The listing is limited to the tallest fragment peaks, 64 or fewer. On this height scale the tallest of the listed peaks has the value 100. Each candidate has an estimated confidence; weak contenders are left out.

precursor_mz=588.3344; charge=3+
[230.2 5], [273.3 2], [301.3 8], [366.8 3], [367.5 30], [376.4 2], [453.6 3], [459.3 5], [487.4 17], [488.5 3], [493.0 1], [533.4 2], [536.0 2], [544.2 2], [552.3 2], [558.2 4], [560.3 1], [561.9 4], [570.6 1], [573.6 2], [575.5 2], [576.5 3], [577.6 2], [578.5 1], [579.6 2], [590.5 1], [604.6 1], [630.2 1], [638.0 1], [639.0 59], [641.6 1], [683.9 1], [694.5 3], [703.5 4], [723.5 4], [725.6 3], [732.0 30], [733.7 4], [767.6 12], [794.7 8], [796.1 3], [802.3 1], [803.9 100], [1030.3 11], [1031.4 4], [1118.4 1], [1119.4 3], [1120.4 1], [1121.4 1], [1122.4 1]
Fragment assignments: 376.4 -> y1 +K(+229.16), 733.7 -> y2 +K(+229.16), 367.5 -> y2(2+), 453.6 -> y4(2+) +GD, 561.9 -> y6(2+) +GC(+57.02), 639.0 -> y8(2+) +PG, 732.0 -> y9(2+) +W, 301.3 -> b1 +(+229.16)-A, 487.4 -> b2 +W, 1030.3 -> b8, 694.5 -> b9(2+) +K(+229.16), 273.3 -> a1, 459.3 -> a2, 488.5 -> b2 iso1, 1031.4 -> b8 iso1
Leading candidate: (+229.16)-AWPGGC(+57.02)GDK(+229.16)K(+229.16)
Reliability: 99%
Other contenders: none close
Formula: C70[13C]12H130N17[15N]3O20S
Monoisotopic mass: 1761.9805 Da
Taxon: Saccharomyces cerevisiae
Observed mass: 1761.981 Da

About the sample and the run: The sample was prepared from Saccharomyces cerevisiae. The sample: run type: fraction series; method: TMT 2-plex, multinotch SPS-MS3, Orbitrap Fusion; fraction: fraction 3. Fragment tolerance: 0.5 m/z.